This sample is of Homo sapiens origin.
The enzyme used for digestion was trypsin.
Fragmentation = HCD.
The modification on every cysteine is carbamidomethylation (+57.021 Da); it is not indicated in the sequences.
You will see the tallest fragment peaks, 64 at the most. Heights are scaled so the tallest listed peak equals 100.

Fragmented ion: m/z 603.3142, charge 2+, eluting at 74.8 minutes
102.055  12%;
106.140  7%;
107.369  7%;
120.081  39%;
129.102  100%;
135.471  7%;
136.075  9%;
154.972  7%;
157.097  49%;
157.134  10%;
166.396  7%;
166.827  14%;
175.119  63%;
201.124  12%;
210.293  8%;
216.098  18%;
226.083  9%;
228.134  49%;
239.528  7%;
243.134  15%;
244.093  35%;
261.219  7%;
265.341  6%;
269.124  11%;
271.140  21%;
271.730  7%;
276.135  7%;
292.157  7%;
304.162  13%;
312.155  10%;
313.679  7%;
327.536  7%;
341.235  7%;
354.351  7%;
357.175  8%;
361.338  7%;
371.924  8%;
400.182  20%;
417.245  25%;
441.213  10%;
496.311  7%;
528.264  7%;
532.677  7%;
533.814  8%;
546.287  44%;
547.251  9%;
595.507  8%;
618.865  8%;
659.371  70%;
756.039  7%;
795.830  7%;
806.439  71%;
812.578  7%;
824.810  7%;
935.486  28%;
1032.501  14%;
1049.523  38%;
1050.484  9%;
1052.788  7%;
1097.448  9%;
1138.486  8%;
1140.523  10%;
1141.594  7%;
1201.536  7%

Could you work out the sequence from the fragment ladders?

The neutral mass of the precursor (m/z 603.3142, 2+) is 1204.614 Da.

y series, reading in from the C-terminus, initial value water plus a proton (19.018):
y1 175.119: +156.101 = R
y2 304.162: +129.043 = E
y3 417.245: +113.083 = L/I
y4 546.287: +129.042 = E
y5 659.371: +113.084 = L/I
y6 806.439: +147.068 = F
y7 935.486: +129.047 = E
y8 1049.523: +114.037 = N
Last y -> MH+ (whole peptide): 156.10 = possibly R, or G + V

From a start of one proton (1.007), the b ions read from the N-terminal end:
b? 157.097: +156.090 = possibly R, or G + V
b? 271.140: +114.043 = N
b? 400.182: +129.042 = E
b? 547.251: +147.069 = F

What the steps support is (156.090 Da)NEFLELER; they leave the rest open. Read L as L or I.

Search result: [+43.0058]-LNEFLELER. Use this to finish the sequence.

156.090 Da is [+43.0058]-L, whose residues add up to 156.090.
Calculated mass 1204.609 Da; observed 1204.614 Da.

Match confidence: very high
Fragment assignments: 102.055 -> imm. E; 120.081 -> imm. F; 129.102 -> a1; 157.097 -> b1; 175.119 -> y1; 216.098 -> int NE-CO; 226.083 -> int NE-H2O; 243.134 -> int LE; 244.093 -> int NE; 271.140 -> b2; 304.162 -> y2; 400.182 -> b3; 417.245 -> y3; 546.287 -> y4; 547.251 -> b4; 659.371 -> y5; 806.439 -> y6; 935.486 -> y7; 1032.501 -> y8-NH3; 1049.523 -> y8